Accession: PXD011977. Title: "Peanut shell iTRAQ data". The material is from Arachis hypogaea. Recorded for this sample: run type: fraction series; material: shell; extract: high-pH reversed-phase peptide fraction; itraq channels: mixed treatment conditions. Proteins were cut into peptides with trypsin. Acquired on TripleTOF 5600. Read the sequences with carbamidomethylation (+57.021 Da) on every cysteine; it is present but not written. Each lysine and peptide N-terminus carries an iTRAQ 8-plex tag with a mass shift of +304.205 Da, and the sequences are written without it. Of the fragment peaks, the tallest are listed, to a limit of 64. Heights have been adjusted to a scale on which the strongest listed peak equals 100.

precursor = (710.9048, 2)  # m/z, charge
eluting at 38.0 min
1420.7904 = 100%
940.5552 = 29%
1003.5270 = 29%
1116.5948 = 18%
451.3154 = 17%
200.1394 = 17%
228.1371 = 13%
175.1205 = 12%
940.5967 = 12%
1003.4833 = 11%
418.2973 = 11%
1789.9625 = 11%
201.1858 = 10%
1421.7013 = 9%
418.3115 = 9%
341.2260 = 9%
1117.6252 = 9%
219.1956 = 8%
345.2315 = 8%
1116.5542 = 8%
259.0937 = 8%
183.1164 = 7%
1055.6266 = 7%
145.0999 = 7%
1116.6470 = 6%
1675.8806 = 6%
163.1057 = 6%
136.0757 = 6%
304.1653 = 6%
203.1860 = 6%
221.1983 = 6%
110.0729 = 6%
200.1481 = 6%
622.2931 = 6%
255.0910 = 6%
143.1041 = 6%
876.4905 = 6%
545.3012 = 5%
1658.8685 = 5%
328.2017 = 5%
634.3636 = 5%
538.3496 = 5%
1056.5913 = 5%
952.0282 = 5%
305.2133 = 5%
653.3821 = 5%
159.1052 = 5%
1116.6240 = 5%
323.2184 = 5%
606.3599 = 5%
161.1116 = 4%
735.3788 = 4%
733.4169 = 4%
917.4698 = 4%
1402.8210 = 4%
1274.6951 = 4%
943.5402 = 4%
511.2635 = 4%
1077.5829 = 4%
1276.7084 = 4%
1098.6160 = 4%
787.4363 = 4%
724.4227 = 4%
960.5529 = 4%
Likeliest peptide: ISELEAELGR (confidence 90%)
Theoretical neutral mass: 1419.7876 Da
Error: +5.2 ppm
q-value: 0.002
Neutral mass: 1419.795 Da
Order not fixed by the main ion series: S2-E3, L4-E5, A6-G9
Fragment matches: 1420.7904 p, 175.1205 y1, 418.2973 b1, 876.4905 b5, 545.3012 y5, 328.2017 y3-NH3, 634.3636 b3, 305.2133 cleaved tag, 787.4363 y7